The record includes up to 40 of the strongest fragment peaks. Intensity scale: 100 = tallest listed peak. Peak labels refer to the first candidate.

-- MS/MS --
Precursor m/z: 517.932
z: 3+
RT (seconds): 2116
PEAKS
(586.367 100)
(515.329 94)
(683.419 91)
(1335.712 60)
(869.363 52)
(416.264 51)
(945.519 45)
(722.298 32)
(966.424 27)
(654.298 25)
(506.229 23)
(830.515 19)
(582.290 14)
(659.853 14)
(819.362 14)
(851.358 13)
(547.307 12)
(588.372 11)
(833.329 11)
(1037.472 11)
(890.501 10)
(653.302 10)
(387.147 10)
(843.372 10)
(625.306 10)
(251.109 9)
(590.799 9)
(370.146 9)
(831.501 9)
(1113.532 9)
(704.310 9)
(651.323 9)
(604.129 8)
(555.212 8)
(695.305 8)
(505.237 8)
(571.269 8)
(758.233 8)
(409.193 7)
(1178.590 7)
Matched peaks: 416.264 y3+ +IQR, 515.329 y4+ +V, 586.367 y5+ +A, 683.419 y6+ +P, 945.519 y8+ +DF, 1335.712 y11+ +FDK, 722.298 b6+, 869.363 b7+ +F, 966.424 b8+ +P, 1037.472 b9+ +A, 625.306 b11++ +VI, 659.853 y11-NH3++, 851.358 b7-H2O+
Match: SEFDKDFPAVIQR
Confidence: very high, 99%
Modifications: none
Monoisotopic mass: 1550.7729 Da
Cleavages seen: 8 of 12
Termini: one end was not made by the enzyme
Order taken from the database: S1-E2, F3-K5, Q12-R13

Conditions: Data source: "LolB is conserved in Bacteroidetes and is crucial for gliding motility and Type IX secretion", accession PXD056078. The sample originates from Flavobacterium johnsoniae. The proteins were cleaved with trypsin. Instrument = timsTOF Pro.